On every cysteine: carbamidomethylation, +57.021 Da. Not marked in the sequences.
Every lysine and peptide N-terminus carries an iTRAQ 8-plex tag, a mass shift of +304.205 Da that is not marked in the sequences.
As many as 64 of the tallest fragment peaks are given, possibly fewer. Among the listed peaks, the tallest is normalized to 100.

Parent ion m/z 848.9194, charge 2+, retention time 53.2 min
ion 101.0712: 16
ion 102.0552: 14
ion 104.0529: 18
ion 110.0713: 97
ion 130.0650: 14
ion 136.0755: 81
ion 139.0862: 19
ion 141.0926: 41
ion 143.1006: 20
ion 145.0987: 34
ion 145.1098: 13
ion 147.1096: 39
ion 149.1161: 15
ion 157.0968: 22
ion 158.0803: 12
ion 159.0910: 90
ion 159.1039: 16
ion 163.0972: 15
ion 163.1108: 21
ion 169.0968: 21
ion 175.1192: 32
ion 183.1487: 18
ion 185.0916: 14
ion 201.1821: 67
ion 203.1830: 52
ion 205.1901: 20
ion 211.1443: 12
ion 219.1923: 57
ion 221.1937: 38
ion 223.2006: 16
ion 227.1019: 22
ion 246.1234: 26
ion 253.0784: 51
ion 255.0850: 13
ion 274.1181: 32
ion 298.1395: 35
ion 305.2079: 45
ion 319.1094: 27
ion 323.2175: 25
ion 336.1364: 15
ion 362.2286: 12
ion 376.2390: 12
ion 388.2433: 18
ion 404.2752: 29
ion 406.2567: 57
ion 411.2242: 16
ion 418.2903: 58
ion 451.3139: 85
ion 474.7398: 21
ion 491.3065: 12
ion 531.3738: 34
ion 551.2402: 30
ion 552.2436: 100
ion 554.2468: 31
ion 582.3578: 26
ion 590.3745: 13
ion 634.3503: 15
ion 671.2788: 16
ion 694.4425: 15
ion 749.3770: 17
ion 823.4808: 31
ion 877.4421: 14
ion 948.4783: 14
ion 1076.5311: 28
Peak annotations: 159.0910: immonium W, 406.2567: b1, 1076.5311: b7, 104.0529: immonium M, 749.3770: b4, 101.0712: immonium Q, 634.3503: b3, 336.1364: y2, 948.4783: b6, 877.4421: b5
Possible sequences:
- TPMDQAQVVSWM - 85%
Mods: only the fixed ones
Elemental formula: C67[13C]7H117N18[15N]O22S2
Theoretical neutral mass: 1695.8267 Da
Error: -1.5 ppm
Matched intensity: 15%
Cleavages seen: 7 of 11
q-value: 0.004
From protein: Elongation factor 1-gamma (C7M84_022687, A0A3R7NDA8)
Taxon: Penaeus vannamei
Cleavage: one end was not made by the enzyme

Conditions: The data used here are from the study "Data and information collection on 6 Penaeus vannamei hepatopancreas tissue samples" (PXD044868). Sample source (organism): Penaeus vannamei. Conditions of this sample: material: hepatopancreas; treatment: white spot syndrome virus infection; time: 12 h post infection. The peptides come from proteins digested with trypsin. Acquired on Q Exactive HF.